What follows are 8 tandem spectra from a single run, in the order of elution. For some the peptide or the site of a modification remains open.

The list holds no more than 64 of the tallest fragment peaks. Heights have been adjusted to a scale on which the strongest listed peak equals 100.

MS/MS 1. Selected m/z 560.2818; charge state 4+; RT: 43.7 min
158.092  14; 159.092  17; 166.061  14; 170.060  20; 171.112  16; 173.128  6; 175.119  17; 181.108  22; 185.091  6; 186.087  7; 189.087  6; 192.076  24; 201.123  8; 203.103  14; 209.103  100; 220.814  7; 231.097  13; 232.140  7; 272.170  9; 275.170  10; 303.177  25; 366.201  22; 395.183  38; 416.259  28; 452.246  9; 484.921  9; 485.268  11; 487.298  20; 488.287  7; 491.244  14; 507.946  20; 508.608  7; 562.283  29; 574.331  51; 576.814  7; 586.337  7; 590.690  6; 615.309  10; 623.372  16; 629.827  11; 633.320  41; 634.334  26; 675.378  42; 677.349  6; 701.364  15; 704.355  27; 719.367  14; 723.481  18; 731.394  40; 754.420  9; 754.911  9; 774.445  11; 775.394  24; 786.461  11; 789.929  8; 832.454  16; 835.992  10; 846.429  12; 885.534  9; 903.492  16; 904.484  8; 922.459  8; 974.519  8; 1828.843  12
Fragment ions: b2 209.103 | y6 574.331 | y7 675.378 | b3 395.183 | y4 416.259 | y3 303.177 | a2 181.108 | y5 487.298 | y1 175.119 | imm(W) 159.092 | y1-NH3 158.092 | y8 774.445 | y17+++ 615.309 | y17++ 922.459 | y2 232.140 | b3-H2O++ 189.087
Plausible peptides:
- AHWPTSFHEDKQVTSALAGR	0.99

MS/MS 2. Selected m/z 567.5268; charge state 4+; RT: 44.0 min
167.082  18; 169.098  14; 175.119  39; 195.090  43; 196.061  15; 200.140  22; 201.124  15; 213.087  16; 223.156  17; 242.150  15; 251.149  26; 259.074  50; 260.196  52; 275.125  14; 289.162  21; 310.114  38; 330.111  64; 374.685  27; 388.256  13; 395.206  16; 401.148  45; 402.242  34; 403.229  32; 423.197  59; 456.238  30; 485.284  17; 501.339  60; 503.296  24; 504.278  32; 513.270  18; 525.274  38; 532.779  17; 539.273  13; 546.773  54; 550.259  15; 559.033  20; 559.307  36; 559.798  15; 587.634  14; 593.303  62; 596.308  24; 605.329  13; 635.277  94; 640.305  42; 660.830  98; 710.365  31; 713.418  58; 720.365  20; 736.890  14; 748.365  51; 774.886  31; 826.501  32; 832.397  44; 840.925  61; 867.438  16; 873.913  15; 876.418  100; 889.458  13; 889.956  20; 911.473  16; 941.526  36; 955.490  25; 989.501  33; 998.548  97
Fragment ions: b3-H2O 330.111 | y16+++ 593.303 | y15++ 840.925 | y10-NH3++ 546.773 | b2-H2O 259.074 | b4-H2O 401.148 | y15-NH3++ 832.397 | y6 640.305 | y5 525.274 | y16++ isotope 889.956 | b2-CH4SO 213.087 | y8 867.438 | y16++ 889.458
Plausible peptides:
- EM(+15.99)AAAPPGRFNIENIDGPHSK	0.90
Probably co-isolated: HGDLPDIQIK/2 at m/z 568.31, with y2 260.196 | b3 310.114 | y3 388.256 | b4 423.197 | y4 501.339 | b6 635.277 | y6 713.418 | b7 748.365 | y7 826.501 | b8 876.418 | y8 941.526 | b9 989.501 | y9 998.548

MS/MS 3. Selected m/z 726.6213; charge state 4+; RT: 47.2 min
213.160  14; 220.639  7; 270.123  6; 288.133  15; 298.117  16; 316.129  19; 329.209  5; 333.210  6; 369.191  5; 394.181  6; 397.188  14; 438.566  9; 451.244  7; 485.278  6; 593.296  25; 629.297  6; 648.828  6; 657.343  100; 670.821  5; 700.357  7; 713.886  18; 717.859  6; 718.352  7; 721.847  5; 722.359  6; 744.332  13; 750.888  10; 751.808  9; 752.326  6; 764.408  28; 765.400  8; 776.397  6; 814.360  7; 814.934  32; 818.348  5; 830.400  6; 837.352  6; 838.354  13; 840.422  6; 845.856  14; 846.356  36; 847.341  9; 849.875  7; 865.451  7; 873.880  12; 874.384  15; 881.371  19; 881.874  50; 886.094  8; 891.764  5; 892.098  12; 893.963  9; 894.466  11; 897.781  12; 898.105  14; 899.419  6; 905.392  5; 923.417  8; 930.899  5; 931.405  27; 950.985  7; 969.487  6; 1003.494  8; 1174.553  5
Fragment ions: y11++ 657.343 | y14++ 814.934 | y13++ 764.408 | y12++ 713.886 | b2 213.160 | y24+++ 897.781 | y16++ isotope 894.466 | y11+++ 438.566 | y16++ 893.963 | b9 1003.494 | y15++ 865.451 | y7++ 451.244 | y17++ 950.985 | y11-NH3++ 648.828 | b12-H2O++ 629.297 | p-NH3++++ 722.359 | internal NAAH 394.181 | b8 840.422 | y5++ 329.209 | b11 1174.553
Plausible peptides:
- VINAAHSFYNGTTTLPISDEDRTPRK	0.90

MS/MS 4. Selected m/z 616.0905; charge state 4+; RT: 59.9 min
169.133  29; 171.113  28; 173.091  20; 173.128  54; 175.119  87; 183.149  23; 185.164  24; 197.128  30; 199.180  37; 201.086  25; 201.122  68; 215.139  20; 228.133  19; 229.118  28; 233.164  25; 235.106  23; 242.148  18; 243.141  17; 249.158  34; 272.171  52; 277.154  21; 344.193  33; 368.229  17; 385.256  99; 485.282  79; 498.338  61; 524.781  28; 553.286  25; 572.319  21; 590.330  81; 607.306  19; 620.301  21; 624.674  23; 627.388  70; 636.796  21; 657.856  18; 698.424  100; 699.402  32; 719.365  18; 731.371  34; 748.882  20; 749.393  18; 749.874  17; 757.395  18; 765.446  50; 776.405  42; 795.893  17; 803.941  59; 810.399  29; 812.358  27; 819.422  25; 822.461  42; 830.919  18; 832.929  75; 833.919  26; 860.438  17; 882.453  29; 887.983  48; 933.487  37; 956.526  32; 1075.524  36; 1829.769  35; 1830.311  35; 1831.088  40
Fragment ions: y6 698.424 | y3 385.256 | y1 175.119 | b5 590.330 | b16++ 832.929 | y5 627.388 | y4 498.338 | y15++ 803.941 | y17++ 887.983 | b6++ 344.193 | b17++ 882.453 | y18+++ 624.674 | b5-H2O 572.319 | b14++ 748.882 | internal AVA 242.148 | y3-NH3 368.229
Plausible peptides:
- KQFSVPPAPTRPSCPAVAEIPLR	0.90

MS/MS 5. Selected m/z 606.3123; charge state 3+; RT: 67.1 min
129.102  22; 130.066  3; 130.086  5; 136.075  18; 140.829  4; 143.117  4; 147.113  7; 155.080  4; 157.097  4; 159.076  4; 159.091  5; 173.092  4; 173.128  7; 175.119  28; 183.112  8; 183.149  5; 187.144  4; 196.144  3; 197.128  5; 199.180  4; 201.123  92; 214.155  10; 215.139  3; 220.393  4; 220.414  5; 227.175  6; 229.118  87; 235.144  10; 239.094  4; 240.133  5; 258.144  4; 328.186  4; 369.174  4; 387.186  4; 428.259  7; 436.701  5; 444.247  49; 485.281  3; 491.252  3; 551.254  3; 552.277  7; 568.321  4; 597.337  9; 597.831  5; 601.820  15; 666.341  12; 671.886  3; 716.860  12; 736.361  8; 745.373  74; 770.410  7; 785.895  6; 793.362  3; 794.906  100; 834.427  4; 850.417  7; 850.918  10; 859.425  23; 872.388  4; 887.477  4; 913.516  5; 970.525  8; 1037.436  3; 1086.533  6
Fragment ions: y13++ 794.906 | a2 201.123 | b2 229.118 | y12++ 745.373 | y6++ 444.247 | y1 175.119 | y14++ 859.425 | internal VG-CO 129.102 | imm(Y) 136.075 | y9++ 601.820 | y11++ 716.860 | y10++ 666.341 | y14-NH3++ 850.918 | y12-H2O++ 736.361 | y8++ 552.277 | y14-H2O++ 850.417 | y8-NH3 1086.533 | y13-H2O++ 785.895 | internal VGT-H2O 240.133 | internal EVGT 387.186 | y6 887.477 | internal VGT 258.144 | internal GT 159.076 | y4 568.321 | b3 328.186 | internal VG 157.097
Plausible peptides:
- VEVGTEVTDYRFFVR	0.99

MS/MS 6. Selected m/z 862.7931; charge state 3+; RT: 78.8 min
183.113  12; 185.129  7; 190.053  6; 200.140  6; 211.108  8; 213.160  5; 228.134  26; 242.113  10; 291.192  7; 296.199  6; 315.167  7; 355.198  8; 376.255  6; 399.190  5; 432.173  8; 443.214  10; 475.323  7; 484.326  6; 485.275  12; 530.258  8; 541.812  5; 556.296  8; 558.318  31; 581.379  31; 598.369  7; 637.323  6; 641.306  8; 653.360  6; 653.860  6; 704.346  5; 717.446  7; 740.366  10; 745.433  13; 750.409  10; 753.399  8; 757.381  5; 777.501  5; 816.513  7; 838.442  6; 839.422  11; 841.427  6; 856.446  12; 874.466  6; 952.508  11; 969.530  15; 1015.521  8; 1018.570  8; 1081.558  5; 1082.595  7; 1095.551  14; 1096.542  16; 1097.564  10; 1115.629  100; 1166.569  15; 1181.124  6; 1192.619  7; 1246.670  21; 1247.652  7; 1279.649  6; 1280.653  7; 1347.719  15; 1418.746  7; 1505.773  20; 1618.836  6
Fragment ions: y5 581.379 | b16-H2O++ 839.422 | y10 1097.564 | b4 443.214 | b5 556.296 | b2 185.129 | y5++ 291.192 | b11 1192.619 | b6 653.360 | y4 484.326 | y7 777.501
Plausible peptides:
- IAEELPKEPQGIIACCNPVPPLVR	0.90

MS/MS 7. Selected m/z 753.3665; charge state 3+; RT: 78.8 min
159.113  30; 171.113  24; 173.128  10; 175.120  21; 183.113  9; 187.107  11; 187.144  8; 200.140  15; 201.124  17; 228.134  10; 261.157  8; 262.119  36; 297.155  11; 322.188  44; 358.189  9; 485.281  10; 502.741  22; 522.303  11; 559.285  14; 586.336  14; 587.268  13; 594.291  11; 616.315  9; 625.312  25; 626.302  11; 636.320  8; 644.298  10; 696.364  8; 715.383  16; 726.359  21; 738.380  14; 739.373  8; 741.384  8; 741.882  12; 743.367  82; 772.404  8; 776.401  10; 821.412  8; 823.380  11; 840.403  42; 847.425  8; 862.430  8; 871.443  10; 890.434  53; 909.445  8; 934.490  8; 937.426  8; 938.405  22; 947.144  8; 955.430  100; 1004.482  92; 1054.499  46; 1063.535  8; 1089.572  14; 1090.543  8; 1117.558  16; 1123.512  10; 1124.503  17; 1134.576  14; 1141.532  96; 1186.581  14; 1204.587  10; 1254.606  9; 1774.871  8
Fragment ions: y8 955.430 | y10 1141.532 | b9 1004.482 | b7 743.367 | b8 890.434 | y9 1054.499 | y2 322.188 | y7 840.403 | internal FN 262.119 | a2 159.113 | y5 625.312 | y8-NH3 938.405 | b9++ 502.741 | y6 726.359 | y1 175.120 | internal IS 201.124 | y10-NH3 1124.503 | b10 1117.558 | internal NI-CO 200.140 | a10 1089.572 | b10++ 559.285 | b11-H2O 1186.581 | b11-NH3++ 594.291 | b2 187.107 | y4 522.303 | y7-NH3 823.380 | internal IS-CO 173.128 | internal NI 228.134 | b11 1204.587 | b6 644.298 | y10-H2O 1123.512 | y11 1254.606 | internal IS-H2O 183.113 | y8-H2O 937.426
Plausible peptides:
- SVREDGVFNISVDNTCSLFR	0.99

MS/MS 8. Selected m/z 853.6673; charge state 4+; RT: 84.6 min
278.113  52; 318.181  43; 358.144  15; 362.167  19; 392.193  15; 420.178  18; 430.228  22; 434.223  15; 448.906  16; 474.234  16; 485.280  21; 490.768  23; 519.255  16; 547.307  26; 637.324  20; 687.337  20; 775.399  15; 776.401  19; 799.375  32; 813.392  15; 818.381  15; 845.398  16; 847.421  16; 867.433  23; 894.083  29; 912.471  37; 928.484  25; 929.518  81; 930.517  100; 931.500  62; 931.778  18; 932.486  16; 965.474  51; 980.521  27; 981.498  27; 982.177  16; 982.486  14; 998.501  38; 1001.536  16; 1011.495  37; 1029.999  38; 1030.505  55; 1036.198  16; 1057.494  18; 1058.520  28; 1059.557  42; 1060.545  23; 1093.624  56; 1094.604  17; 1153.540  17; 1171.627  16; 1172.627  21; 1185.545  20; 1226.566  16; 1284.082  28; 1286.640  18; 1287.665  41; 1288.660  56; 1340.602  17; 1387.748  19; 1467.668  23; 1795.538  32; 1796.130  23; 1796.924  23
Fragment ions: y17++ isotope 1030.505 | y17++ 1029.999 | y7 799.375 | y10 1185.545 | b4 420.178 | b18++ 1057.494 | y20++ 1226.566 | b5 519.255 | b15-NH3++ 845.398 | y4 392.193
Plausible peptides:
- AAYNVTLLNFMDPQKM(+15.99)PYLKEEPYFGMGK	0.75
- AAYNVTLLNFM(+15.99)DPQKMPYLKEEPYFGMGK	0.10
Localization is not certain.

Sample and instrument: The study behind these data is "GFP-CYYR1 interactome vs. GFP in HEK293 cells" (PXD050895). This one is from Homo sapiens. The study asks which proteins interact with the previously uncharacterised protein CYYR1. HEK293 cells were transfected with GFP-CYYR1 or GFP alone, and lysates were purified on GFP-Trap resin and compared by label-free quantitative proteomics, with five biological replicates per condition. Experimental condition: strain: HEK293; material: cell lysate; extract: GFP-Trap affinity pull-down. Digest: trypsin. Precursors were fragmented using HCD; instrument: Q Exactive HF-X.